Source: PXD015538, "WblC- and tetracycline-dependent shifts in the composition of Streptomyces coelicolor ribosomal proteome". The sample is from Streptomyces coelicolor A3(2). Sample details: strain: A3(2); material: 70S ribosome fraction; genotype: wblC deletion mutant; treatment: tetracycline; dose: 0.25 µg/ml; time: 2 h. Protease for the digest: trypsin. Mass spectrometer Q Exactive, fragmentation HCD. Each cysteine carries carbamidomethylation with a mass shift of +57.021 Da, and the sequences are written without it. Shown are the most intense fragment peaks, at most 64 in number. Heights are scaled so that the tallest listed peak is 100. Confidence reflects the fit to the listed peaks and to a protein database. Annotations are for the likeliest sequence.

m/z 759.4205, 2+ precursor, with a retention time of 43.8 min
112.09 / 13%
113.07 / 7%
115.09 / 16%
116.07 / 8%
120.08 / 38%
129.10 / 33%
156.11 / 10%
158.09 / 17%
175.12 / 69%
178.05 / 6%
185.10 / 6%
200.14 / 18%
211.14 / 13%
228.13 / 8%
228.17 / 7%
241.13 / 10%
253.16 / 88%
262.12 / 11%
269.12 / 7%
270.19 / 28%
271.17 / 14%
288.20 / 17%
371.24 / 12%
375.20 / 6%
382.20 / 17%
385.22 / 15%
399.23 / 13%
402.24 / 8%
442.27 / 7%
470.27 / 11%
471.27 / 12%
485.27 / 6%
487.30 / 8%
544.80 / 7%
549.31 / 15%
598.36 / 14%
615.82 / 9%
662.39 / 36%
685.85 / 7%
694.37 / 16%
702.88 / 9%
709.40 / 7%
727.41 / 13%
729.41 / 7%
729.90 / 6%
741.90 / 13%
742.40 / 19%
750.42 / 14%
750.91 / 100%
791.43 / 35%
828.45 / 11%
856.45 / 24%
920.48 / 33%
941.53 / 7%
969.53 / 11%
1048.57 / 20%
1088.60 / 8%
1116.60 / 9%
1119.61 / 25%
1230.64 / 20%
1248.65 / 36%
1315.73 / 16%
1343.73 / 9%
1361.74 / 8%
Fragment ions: y1+ +R = 175.12 | y2+ +L = 288.20 | y3+ +N = 402.24 | y4+ +F = 549.31 | y5+ +L = 662.39 | y6+ +E = 791.43 | y7+ +E = 920.48 | y8+ +K = 1048.57 | y9+ +A = 1119.61 | y10+ +E = 1248.65 | y11++ +R = 702.88 | b2+ +LR = 270.19 | b3+ +E = 399.23 | b4+ +A = 470.27 | b5+ +K = 598.36 | b6+ +E = 727.41 | b7+ +E = 856.45 | b8+ +L = 969.53 | b8++ = 485.27 | b9+ +F = 1116.60 | b10+ +N = 1230.64 | b10++ = 615.82 | b11+ +L = 1343.73 | y1-NH3+ = 158.09 | y2-NH3+ = 271.17 | y3-NH3+ = 385.22 | y11-NH3++ = 694.37 | b2-NH3+ = 253.16 | b3-NH3+ = 382.20 | b6-H2O+ = 709.40 | a3+ = 371.24 | a4+ = 442.27 | a7+ = 828.45 | a8+ = 941.53 | a9+ = 1088.60 | a11+ = 1315.73 | precursor-H2O++ = 750.42 | precursor-NH3++ = 750.91 | internal AK = 200.14 | internal NL = 228.13 | internal FN = 262.12 | internal LFN = 375.20 | immonium R-NH3 = 112.09 | immonium F = 120.08
Candidate peptides:
1. LREAKEELFNLR (almost certain, 99%)
Modified residues: none
Chemical formula: C67H112N20O20
Calculated monoisotopic mass: 1516.8362 Da
Precursor mass error: -6.4 ppm
Matched intensity: 81%
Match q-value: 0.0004
Source protein: Large ribosomal subunit protein uL29 (rpmC, Q9L0D2)
Measured neutral mass: 1516.826 Da